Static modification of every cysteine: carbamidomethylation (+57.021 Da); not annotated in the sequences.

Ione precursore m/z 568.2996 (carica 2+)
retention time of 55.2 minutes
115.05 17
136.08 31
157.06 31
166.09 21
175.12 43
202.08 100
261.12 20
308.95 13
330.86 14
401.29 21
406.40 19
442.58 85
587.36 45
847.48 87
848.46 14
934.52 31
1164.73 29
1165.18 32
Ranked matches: {"SNSPYWLIR": "very strong, 99%"}
Elemental formula: C53H78N14O14
Monoisotopic mass: 1134.5822 Da
Error: +2.2 ppm
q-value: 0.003
Protein: ABC3 transporter permease protein domain-containing protein (HMPREF9195_02237, A0AA87NPZ9)
Position in protein: 119-127
Precursor neutral mass: 1134.585 Da
Identified fragments:
115.05 17 [unassigned]
136.08 31 [imm(Y)]
157.06 31 [unassigned]
166.09 21 [unassigned]
175.12 43 [y1]
202.08 100 [b2]
261.12 20 [a3]
308.95 13 [unassigned]
330.86 14 [unassigned]
401.29 21 [y3]
406.40 19 [unassigned]
442.58 85 [unassigned]
587.36 45 [y4]
847.48 87 [y6]
848.46 14 [unassigned]
934.52 31 [y7]
1164.73 29 [unassigned]
1165.18 32 [unassigned]

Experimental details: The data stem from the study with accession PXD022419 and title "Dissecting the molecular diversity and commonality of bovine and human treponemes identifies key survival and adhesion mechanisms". Conditions of this sample: material: cell pellet. enzyme=trypsin. Tandem mass spectra were obtained on Q Exactive.